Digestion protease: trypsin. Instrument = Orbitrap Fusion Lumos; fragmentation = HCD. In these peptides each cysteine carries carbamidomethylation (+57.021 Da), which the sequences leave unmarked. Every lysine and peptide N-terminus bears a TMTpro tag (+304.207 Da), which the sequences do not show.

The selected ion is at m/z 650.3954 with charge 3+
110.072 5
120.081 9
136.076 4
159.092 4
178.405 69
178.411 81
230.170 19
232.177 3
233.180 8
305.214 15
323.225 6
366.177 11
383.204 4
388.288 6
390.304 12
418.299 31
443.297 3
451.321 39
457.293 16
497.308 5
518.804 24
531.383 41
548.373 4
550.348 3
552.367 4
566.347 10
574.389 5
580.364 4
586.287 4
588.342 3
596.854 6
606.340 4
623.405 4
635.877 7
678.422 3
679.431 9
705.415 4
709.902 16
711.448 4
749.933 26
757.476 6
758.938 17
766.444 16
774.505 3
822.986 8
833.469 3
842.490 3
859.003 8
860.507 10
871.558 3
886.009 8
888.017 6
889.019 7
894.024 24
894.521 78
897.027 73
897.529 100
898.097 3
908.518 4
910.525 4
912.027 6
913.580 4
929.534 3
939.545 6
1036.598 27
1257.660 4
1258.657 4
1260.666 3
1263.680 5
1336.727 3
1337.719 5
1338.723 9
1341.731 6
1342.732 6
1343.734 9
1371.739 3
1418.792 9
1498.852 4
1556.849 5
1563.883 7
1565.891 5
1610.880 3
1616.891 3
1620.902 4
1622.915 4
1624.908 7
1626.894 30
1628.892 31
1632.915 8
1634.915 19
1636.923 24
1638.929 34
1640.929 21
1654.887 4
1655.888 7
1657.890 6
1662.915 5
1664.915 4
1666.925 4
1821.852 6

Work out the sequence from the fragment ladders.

The precursor is at m/z 650.3954, its charge is 3+, and its neutral mass is 1948.164 Da.

y ions read from the C-terminal end; the starting point is water plus a proton (19.018):
y1 451.321: +432.303 = K(+304.21)
y2 566.347: +115.026 = D
y3 679.431: +113.084 = L/I
y4 842.490: +163.059 = Y
y5 939.545: +97.055 = P
y6 1036.598: +97.053 = P
y ion 1418.792: +382.194 = a gap that this step does not resolve
Difference between MH+ and the last y ion: 530.38 = a mass that would fit L/I + L/I, after taking off the terminal +304.21

Take a proton (1.007) as the start and read the b series from the N-terminus:
b1 418.299: +417.292 = L/I with the terminal +304.21
b2 531.383: +113.084 = L/I
b4 757.476: +226.093 = maybe E + P; order not shown
b5 913.580: +156.104 = R
b ion 1498.852: +585.272 = a gap that this step does not resolve
Between the last b ion and the whole peptide (MH+ - H2O): 432.31 = K(+304.21)

That gives LL[226.093]RPPYLDK; these steps do not settle the rest. Each L may be isoleucine.

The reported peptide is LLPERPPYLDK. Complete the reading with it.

226.093: PE, 226.095 by calculation
The whole peptide comes to 1948.164 Da, against 1948.164 measured.

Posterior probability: 99%
Marked peaks: 531.383 b_2; 451.321 y_1; 418.299 b_1; 1036.598 y_6; 749.933 b_10(2+); 518.804 y_6(2+); 766.444 y_10(2+); 709.902 y_9(2+); 457.293 b_5(2+); 305.214 intact tag; 390.304 a_1; 566.347 y_2; 679.431 y_3; 1418.792 y_9; 635.877 b_8(2+); 757.476 b_4; 596.854 y_7(2+); 939.545 y_5; 497.308 b_6-NH3(2+); 1498.852 b_10; 383.204 int(PER); 136.076 Imm-Y; 913.580 b_5; 586.287 int(PPYLD); 588.342 y_7-NH3(2+); 842.490 y_4